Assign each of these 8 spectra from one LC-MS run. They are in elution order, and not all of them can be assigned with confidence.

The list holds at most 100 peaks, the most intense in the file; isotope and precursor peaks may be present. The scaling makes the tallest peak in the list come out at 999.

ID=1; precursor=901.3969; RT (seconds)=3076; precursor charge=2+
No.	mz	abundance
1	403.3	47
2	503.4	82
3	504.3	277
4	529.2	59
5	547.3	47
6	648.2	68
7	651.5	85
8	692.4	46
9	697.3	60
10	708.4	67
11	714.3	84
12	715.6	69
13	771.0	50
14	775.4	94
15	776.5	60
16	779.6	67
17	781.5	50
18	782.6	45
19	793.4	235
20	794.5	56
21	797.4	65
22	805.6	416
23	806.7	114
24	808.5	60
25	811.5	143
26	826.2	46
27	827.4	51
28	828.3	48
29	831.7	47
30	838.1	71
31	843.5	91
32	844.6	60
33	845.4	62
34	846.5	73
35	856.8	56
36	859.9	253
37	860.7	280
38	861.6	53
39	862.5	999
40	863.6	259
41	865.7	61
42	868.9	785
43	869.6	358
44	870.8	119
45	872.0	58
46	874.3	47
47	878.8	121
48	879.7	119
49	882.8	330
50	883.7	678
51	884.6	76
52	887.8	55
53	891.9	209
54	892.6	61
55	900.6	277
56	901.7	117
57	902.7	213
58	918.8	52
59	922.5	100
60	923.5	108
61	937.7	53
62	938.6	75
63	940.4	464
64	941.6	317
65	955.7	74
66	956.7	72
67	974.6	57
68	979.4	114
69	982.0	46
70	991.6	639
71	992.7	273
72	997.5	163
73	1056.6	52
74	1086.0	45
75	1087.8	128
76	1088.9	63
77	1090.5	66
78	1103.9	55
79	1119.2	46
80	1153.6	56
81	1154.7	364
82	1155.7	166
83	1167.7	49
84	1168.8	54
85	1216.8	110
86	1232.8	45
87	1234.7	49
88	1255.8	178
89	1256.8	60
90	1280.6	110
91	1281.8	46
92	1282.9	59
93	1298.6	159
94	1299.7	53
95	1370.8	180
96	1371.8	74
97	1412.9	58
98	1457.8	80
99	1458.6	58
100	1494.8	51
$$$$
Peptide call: AGN[Deamidated]TSDTYEGPGFTIDR [0.95]
Organism: Butyrivibrio fibrisolvens
Fragment annotation: 862.5 -> y8; 991.6 -> y9; 940.4 -> b9; 805.6 -> y7; 1154.7 -> y10; 941.6 -> b9 iso1; 504.3 -> y4; 992.7 -> y9 iso1; 863.6 -> y8 iso1; 793.4 -> b8-H2O; 1370.8 -> y12; 1255.8 -> y11; 1155.7 -> y10 iso1; 997.5 -> b10; 1298.6 -> b13; 811.5 -> b8; 979.4 -> b10-H2O; 806.7 -> y7 iso1; 1280.6 -> b13-H2O; 923.5 -> b9-NH3; 922.5 -> b9-H2O; 651.5 -> y5; 1457.8 -> y13; 708.4 -> y6; 1256.8 -> y11 iso1; 529.2 -> b6-H2O; 1458.6 -> y13 iso1; 974.6 -> y9-NH3; 1299.7 -> b13 iso1; 1494.8 -> b15-H2O; 403.3 -> y3; 547.3 -> b6; 1281.8 -> b13-H2O iso1

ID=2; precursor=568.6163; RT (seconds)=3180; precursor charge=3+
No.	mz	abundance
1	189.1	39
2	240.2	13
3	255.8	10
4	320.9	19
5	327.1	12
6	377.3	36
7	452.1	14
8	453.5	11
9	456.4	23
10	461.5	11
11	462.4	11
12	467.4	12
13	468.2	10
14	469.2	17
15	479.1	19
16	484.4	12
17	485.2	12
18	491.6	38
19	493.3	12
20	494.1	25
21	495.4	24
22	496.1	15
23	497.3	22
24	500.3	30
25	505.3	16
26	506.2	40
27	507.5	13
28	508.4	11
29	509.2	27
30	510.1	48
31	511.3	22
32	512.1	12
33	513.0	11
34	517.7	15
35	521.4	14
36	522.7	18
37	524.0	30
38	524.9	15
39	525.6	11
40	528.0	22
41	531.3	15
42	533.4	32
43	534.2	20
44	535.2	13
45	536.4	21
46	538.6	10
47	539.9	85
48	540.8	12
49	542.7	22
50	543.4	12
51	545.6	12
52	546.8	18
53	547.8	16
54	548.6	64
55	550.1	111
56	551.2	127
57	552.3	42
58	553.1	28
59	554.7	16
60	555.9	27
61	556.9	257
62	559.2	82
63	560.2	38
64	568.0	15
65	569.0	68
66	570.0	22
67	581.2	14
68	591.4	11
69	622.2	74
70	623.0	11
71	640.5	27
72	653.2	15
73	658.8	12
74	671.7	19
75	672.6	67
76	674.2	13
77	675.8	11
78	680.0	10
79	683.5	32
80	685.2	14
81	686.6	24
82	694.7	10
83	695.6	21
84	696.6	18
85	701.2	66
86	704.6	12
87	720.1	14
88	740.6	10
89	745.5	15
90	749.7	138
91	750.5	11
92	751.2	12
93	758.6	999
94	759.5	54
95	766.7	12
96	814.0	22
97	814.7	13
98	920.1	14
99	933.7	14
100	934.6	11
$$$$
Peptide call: STN[Deamidated]GTFINDIAIHGSR [0.85]; STNGTFIN[Deamidated]DIAIHGSR [0.05]
Organism: Butyrivibrio fibrisolvens
Fragment annotation under the best match: 758.6 -> y14++; 749.7 -> y14-H2O++; 551.2 -> y5-H2O; 539.9 -> y15+++ or y10-NH3++; 559.2 -> b11-H2O++; 672.6 -> y12++; 701.2 -> y13++; 189.1 -> b2; 640.5 -> y6; 456.4 -> y4

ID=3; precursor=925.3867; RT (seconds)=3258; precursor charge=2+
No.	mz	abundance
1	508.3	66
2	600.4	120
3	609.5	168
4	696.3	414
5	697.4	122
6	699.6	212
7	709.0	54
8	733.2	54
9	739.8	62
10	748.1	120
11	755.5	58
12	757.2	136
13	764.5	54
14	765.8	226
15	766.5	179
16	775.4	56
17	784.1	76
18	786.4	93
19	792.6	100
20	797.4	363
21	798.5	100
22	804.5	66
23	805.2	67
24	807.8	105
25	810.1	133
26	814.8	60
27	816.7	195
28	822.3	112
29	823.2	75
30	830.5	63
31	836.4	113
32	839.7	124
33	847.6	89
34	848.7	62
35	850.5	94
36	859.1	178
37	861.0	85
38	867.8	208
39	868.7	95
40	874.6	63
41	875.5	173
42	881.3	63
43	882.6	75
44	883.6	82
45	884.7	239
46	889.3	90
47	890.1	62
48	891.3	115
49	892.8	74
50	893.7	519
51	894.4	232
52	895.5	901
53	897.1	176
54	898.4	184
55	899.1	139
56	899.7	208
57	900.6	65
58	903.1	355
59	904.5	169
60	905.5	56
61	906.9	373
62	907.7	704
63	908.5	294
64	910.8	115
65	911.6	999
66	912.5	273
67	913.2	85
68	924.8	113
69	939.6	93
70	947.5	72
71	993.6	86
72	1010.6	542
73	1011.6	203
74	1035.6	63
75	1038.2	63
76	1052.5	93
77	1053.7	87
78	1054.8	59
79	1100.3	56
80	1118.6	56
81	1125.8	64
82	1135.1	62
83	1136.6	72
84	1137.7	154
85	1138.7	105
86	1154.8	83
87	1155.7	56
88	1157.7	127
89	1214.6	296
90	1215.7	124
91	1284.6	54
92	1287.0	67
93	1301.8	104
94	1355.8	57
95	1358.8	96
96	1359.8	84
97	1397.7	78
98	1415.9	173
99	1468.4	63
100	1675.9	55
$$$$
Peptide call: N[Deamidated]GFN[Deamidated]GGSGFVNTSTM[Oxidation]DAR [0.98]
Organism: Butyrivibrio fibrisolvens
Fragment annotation: 911.6 -> y8; 1010.6 -> y9; 696.3 -> y6; 797.4 -> y7; 1214.6 -> y11; 912.5 -> y8 iso1; 765.8 -> y15++; 867.8 -> y17++; 1011.6 -> y9 iso1; 1157.7 -> y10; 1215.7 -> y11 iso1; 839.7 -> y16++; 697.4 -> y6 iso1; 822.3 -> b9-H2O; 798.5 -> y7 iso1; 1397.7 -> y14-H2O; 1136.6 -> b12-H2O; 508.3 -> y4; 1035.6 -> b11-H2O; 1284.6 -> y12-NH3

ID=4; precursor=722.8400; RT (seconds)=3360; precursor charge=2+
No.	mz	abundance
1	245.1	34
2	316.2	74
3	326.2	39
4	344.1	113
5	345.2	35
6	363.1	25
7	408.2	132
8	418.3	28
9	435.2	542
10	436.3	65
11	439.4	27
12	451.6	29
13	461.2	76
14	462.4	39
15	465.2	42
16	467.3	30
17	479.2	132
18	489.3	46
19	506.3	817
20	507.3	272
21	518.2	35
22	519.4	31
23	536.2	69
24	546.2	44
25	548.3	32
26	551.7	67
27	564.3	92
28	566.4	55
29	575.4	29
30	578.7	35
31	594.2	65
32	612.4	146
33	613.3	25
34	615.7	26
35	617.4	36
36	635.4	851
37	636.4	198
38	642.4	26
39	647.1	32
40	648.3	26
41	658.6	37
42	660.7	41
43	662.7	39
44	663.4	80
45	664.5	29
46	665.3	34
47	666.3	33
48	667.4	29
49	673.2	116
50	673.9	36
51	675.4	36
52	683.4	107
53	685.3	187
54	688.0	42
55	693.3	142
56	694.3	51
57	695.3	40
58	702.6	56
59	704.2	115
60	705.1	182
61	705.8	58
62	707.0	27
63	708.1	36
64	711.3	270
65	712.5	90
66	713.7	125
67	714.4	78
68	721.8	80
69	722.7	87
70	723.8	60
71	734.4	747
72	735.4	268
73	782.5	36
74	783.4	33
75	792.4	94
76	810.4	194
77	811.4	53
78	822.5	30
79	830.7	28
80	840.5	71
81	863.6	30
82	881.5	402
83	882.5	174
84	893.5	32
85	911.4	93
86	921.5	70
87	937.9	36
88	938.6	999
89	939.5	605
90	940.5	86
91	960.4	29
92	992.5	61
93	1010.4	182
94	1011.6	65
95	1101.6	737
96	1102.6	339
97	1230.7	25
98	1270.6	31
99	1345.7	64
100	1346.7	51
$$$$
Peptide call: VN[Deamidated]EYGFVEAPYR [0.99]
Organism: Butyrivibrio fibrisolvens
Fragment annotation: 938.6 -> y8; 635.4 -> y5; 506.3 -> y4; 734.4 -> y6; 1101.6 -> y9; 435.2 -> y3; 881.5 -> y7; 1102.6 -> y9 iso1; 507.3 -> b4; 711.3 -> b6; 735.4 -> y6 iso1; 636.4 -> y5 iso1; 810.4 -> b7; 1010.4 -> b9; 882.5 -> y7 iso1; 693.3 -> b6-H2O; 479.2 -> a4; 713.7 -> parent-H2O++; 673.2 -> y11++; 344.1 -> b3; 683.4 -> a6; 792.4 -> b7-H2O; 564.3 -> b5; 316.2 -> a3; 536.2 -> a5; 1011.6 -> b9 iso1; 436.3 -> y3 iso1; 1345.7 -> y11; 992.5 -> b9-H2O; 811.4 -> b7 iso1; 1346.7 -> y11 iso1; 546.2 -> b5-H2O; 326.2 -> b3-H2O; 617.4 -> y5-H2O; 1270.6 -> b11; 418.3 -> y3-NH3; 1230.7 -> y10

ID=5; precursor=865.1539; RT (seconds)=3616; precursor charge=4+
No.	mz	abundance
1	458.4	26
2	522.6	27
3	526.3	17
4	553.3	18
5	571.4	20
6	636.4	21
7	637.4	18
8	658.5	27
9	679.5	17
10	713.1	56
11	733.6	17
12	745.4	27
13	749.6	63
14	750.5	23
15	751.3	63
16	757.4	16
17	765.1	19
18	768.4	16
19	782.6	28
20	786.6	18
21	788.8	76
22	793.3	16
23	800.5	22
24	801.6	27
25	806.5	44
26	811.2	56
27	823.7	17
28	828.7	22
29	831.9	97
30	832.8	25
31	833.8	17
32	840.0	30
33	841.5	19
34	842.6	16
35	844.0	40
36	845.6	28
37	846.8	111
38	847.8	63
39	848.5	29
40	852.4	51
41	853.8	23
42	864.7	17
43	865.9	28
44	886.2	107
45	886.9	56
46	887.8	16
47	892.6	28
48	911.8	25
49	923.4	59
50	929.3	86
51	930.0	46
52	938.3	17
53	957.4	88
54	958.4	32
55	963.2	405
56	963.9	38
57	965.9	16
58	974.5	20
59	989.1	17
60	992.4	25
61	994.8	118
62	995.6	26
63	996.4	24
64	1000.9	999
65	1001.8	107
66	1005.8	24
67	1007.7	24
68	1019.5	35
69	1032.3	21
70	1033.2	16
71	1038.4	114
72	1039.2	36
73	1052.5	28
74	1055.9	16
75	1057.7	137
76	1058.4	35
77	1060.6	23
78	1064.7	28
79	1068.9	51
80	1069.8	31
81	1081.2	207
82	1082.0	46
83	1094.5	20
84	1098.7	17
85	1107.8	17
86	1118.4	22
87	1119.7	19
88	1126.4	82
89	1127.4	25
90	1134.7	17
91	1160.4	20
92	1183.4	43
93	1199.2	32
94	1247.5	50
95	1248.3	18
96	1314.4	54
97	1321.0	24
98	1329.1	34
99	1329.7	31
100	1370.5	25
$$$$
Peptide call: TDAGILTEYEIDTENNDHLGPDAVTN[Deamidated]PGKDNK [0.35]; TDAGILTEYEIDTEN[Deamidated]NDHLGPDAVTNPGKDNK [0.20]; TDAGILTEYEIDTENNDHLGPDAVTNPGKDN[Deamidated]K [0.15]; TDAGILTEYEIDTENN[Deamidated]DHLGPDAVTNPGKDNK [0.10]
The fragments leave the site open.
Fragment annotation under the best match: 1000.9 -> y27+++; 963.2 -> y26+++; 1081.2 -> y30+++; 1057.7 -> y29+++; 994.8 -> y27-H2O+++; 1038.4 -> y28+++; 1126.4 -> y21++; 1247.5 -> y23++; 1329.1 -> y24++; 840.0 -> y16++; 458.4 -> b5; 571.4 -> b6

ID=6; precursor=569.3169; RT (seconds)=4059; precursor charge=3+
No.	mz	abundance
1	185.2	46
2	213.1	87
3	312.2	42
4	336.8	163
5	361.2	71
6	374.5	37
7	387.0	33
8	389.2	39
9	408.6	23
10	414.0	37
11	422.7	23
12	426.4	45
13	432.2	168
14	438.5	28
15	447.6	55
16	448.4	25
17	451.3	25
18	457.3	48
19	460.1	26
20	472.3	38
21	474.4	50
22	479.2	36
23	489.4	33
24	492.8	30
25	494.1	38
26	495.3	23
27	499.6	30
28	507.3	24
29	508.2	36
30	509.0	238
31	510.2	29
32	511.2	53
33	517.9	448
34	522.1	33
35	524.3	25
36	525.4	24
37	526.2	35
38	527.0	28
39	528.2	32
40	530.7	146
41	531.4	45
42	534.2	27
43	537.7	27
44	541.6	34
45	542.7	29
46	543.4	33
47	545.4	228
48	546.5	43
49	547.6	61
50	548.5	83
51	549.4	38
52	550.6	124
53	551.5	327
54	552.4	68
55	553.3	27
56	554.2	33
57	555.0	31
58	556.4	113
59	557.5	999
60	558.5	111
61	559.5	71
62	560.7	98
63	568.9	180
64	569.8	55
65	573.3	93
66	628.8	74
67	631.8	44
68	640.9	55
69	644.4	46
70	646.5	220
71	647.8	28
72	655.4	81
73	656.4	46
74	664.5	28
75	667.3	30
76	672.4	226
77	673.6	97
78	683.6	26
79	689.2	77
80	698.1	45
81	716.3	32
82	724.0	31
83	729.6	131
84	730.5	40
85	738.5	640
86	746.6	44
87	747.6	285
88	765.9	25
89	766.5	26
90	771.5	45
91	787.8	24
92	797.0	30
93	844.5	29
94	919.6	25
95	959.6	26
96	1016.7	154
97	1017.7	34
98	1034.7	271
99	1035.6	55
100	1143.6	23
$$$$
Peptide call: LVVNFVN[Deamidated]GDTTIATIK [0.99]
Organism: Butyrivibrio fibrisolvens
Fragment annotation: 738.5 -> y14-H2O++; 517.9 -> y10++; 747.6 -> y7 or y14++; 1034.7 -> y10; 509.0 -> y10-H2O++; 545.4 -> y5; 672.4 -> b6; 646.5 -> y6; 432.2 -> y4; 336.8 -> b6++; 530.7 -> b10++; 729.6 -> y7-H2O; 556.4 -> b5-NH3; 573.3 -> b5; 213.1 -> b2; 655.4 -> b6-NH3; 361.2 -> y3; 1035.6 -> y10 iso1; 185.2 -> a2; 426.4 -> b4; 546.5 -> y5 iso1; 312.2 -> b3; 959.6 -> b9; 919.6 -> y9

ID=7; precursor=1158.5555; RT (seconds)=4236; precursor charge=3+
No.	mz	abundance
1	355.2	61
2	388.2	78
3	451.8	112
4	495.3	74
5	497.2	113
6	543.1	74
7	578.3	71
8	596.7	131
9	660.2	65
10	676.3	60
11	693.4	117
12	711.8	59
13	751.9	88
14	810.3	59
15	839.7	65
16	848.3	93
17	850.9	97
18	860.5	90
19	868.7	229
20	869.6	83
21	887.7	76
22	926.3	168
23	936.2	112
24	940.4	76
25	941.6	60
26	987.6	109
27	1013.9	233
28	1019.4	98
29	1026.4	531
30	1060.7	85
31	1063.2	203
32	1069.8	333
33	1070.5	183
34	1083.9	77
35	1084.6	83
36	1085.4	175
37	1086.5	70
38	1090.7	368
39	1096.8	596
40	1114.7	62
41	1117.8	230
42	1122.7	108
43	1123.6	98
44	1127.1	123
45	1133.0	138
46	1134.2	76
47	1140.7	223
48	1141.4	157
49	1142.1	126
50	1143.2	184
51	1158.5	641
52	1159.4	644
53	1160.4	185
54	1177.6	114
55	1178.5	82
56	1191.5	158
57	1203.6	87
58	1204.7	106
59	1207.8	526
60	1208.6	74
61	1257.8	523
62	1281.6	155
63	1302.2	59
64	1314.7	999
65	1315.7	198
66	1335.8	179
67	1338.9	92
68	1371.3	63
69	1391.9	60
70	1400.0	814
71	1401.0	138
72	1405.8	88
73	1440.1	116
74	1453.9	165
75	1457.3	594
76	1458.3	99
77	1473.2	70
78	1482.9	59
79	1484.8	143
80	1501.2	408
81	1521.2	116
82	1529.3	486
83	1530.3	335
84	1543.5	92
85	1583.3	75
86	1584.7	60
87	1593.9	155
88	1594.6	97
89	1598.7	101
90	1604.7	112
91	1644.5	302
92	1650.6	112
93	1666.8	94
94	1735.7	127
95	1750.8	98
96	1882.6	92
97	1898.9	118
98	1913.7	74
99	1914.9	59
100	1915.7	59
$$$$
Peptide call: SVTEGSN[Deamidated]GIDVIYSSLDTDTNITSTQTAVDGRR [0.25]; SVTEGSNGIDVIYSSLDTDTN[Deamidated]ITSTQTAVDGRR [0.20]; SVTEGSNGIDVIYSSLDTDTNITSTQ[Deamidated]TAVDGRR [0.10]
The fragments leave the site open.
Fragment annotation under the best match: 1314.7 -> y24++; 1400.0 -> y26++; 1096.8 -> y31+++; 1457.3 -> y27++; 1026.4 -> y19++; 1207.8 -> y22++; 1529.3 -> y29++; 1501.2 -> y28++; 1090.7 -> y10; 1069.8 -> y20++; 1644.5 -> y31++; 868.7 -> y16++; 1063.2 -> y30+++; 1085.4 -> b21++; 926.3 -> y17++; 1191.5 -> y11; 1593.9 -> y30++; 1133.0 -> b22-H2O++; 1735.7 -> y16; 1142.1 -> b22++ or y21-H2O++; 451.8 -> y8++; 1650.6 -> b32++; 1019.4 -> b20-H2O++; 1405.8 -> b14-H2O; 1060.7 -> y20-H2O++ or b11; 388.2 -> y3; 1371.3 -> y25++; 1584.7 -> y30-H2O++; 676.3 -> b7

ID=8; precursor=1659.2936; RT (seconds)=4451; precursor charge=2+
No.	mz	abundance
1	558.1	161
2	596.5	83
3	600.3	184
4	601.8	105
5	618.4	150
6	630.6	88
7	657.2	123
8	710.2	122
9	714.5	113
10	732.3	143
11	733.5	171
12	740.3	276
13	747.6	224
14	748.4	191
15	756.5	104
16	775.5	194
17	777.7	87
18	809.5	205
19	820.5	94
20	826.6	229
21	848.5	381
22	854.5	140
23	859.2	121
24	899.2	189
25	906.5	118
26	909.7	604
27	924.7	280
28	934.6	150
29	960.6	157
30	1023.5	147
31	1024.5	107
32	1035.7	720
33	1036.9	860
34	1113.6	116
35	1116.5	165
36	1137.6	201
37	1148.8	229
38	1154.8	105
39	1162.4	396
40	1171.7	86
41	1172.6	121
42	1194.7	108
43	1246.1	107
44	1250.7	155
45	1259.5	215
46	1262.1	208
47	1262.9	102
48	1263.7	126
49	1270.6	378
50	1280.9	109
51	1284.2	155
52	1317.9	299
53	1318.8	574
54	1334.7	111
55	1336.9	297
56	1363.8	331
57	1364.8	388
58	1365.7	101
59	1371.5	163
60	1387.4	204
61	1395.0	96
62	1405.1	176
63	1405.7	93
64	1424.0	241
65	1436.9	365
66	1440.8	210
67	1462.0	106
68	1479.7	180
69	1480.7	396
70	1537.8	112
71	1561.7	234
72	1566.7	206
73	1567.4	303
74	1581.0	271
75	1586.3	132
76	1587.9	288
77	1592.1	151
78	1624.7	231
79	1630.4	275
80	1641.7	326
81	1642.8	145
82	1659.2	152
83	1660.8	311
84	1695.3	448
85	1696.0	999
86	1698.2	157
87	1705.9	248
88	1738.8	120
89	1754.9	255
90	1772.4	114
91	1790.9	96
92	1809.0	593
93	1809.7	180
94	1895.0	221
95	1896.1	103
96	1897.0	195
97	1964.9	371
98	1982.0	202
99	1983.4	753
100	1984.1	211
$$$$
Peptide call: SVTEGSNGIDVIYSSLDTDTN[Deamidated]ITSTQTAVDGR [0.80]; SVTEGSNGIDVIYSSLDTDTNITSTQTAVDGR as its M+1 isotope [0.05]
Either deamidation, or the instrument picked a heavier isotope.
Organism: Butyrivibrio fibrisolvens
Fragment annotation under the best match: 1696.0 -> y16; 1983.4 -> y19; 1035.7 -> y10; 1809.0 -> y17; 1318.8 -> b13-NH3; 1364.8 -> y13; 848.5 -> y16++; 1317.9 -> b13-H2O; 1581.0 -> y15; 1148.8 -> y11; 1566.7 -> y30++; 1479.7 -> y14; 960.6 -> b10; 618.4 -> y6; 934.6 -> y9; 732.3 -> b8; 1263.7 -> y12; 1172.6 -> b12; 714.5 -> b8-H2O; 1154.8 -> b12-H2O; 1365.7 -> y13 iso1; 1405.7 -> b14-NH3

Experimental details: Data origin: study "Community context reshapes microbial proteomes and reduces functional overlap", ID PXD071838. Pellets sonicated, supernatant proteins enriched with StrataClean beads; SDS-PAGE lanes cut and in-gel digested (pairwise pellets: S-Trap plus basic pH RP fractionation). C18 nanoLC 100 min gradient, CID on LTQ Orbitrap, Orbitrap Velos Pro or Orbitrap Elite. Protease for the digest: trypsin. How were the ions fragmented? By CID. Low-resolution MS/MS; allow 0.5 m/z on fragment masses.